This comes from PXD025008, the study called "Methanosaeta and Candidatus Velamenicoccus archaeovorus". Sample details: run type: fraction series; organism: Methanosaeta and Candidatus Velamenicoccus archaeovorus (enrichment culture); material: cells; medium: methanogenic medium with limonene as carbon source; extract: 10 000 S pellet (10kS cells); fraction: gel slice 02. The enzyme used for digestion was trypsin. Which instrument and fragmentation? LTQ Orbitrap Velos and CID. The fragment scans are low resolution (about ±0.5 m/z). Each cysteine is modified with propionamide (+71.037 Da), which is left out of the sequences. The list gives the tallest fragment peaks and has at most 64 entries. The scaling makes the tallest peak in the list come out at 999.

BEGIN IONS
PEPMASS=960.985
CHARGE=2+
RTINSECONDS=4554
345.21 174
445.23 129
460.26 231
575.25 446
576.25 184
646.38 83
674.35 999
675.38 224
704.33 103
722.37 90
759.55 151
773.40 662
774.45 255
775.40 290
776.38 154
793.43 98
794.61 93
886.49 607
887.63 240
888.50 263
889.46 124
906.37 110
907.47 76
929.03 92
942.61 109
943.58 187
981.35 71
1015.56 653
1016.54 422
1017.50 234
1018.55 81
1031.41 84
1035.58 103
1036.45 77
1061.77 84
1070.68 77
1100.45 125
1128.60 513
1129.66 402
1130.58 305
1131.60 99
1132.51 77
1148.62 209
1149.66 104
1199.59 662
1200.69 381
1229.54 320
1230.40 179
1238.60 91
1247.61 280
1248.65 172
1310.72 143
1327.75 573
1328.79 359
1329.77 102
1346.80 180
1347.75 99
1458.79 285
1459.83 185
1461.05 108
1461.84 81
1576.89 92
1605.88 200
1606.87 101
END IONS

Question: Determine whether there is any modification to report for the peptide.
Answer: Negative.

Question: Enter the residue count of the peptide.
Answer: 17 amino acid residues.

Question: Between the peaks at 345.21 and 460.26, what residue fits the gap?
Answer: A gap of 115.05 fits aspartate (D), residue mass 115.03.

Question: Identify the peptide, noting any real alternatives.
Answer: ESVFMQALELVVDDPTK, 99%

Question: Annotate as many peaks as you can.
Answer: {"y6": 674.35, "y7": 773.40, "y11": 1199.59, "y9": 1015.56, "y8": 886.49, "y12": 1327.75, "y10": 1128.60, "y5": 575.25, "y9 isotope": 1016.54, "y10 isotope": 1129.66, "y11 isotope": 1200.69, "y12 isotope": 1328.79, "b11-H2O": 1229.54, "b7-H2O": 775.40, "y13": 1458.79, "b11": 1247.61, "b8-H2O": 888.50, "y7 isotope": 774.45, "y8 isotope": 887.63, "y4": 460.26, "y6 isotope": 675.38, "b10": 1148.62, "y14": 1605.88, "y13 isotope": 1459.83, "b12": 1346.80, "b11-H2O isotope": 1230.40, "y3": 345.21, "b11 isotope": 1248.65, "y12-NH3": 1310.72, "b4-H2O": 445.23, "b8": 906.37, "b10 isotope": 1149.66, "b6-H2O": 704.33, "b9": 1035.58, "y14 isotope": 1606.87, "b12 isotope": 1347.75, "b7": 793.43, "b14": 1576.89, "b6": 722.37, "b9 isotope": 1036.45, "b8 isotope": 907.47}

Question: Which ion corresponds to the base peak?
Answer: At m/z 674.35: y6, corresponding to the last 6 residues (VDDPTK), charge 1+.

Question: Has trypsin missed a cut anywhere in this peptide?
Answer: No.

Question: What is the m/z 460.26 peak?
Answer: m/z 460.26 represents y4, namely the last 4 residues (DPTK), charge 1+.